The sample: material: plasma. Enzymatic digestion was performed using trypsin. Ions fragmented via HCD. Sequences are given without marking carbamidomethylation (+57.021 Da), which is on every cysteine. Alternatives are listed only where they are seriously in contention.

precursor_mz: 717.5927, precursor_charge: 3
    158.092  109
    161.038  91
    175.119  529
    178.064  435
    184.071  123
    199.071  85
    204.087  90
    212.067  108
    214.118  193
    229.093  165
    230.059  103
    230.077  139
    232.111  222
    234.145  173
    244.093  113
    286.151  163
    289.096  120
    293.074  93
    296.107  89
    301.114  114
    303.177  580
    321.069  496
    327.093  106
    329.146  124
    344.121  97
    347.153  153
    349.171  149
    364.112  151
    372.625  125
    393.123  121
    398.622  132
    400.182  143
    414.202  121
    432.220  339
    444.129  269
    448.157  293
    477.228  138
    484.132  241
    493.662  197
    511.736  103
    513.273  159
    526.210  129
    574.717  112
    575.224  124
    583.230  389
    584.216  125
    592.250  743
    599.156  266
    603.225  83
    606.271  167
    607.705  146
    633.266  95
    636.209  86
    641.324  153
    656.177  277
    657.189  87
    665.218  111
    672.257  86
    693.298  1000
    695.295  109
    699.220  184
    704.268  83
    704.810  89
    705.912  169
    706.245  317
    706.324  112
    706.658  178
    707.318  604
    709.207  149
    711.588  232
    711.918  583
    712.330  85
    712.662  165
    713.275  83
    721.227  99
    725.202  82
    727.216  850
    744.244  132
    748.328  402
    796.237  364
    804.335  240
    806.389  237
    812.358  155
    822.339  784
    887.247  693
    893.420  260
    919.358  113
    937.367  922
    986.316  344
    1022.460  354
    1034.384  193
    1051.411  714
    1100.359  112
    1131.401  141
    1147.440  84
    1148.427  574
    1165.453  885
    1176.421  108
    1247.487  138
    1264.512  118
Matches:
  CCYDGACVNNDETCEQR [firm, 99%]
PTMs: only the fixed ones
Elemental formula: C80H123N27O35S4
Monoisotopic mass: 2149.7558 Da
Precursor error: +0.2 ppm
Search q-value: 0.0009
Order not fixed by the main ion series: none
Interpreted peaks: 158.09: y1-NH3, 175.12: y1, 214.12: int VN, 229.09: int NN, 230.08: int ND, 244.09: int DGA, 286.15: y2-NH3, 289.10: int GAC, 293.07: a2, 303.18: y2, 321.07: b2, 344.12: int NND, 347.15: y5++, 432.22: y3, 484.13: b3, 526.21: y8++, 574.72: y9-NH3++, 575.22: y4-NH3, 583.23: y9++, 592.25: y4, 599.16: b4, 656.18: b5, 693.30: y5, 699.22: a6, 704.27: y11-NH3++, 709.21: b6-H2O, 711.59: precursor-H2O+++, 711.92: precursor-NH3+++, 727.22: b6, 804.34: y6-H2O, 822.34: y6, 887.25: b7, 919.36: y7-H2O, 937.37: y7, 986.32: b8, 1034.38: y8-NH3, 1051.41: y8, 1100.36: b9, 1147.44: y9-H2O, 1148.43: y9-NH3, 1165.45: y9, 1247.49: y10-NH3, 1264.51: y10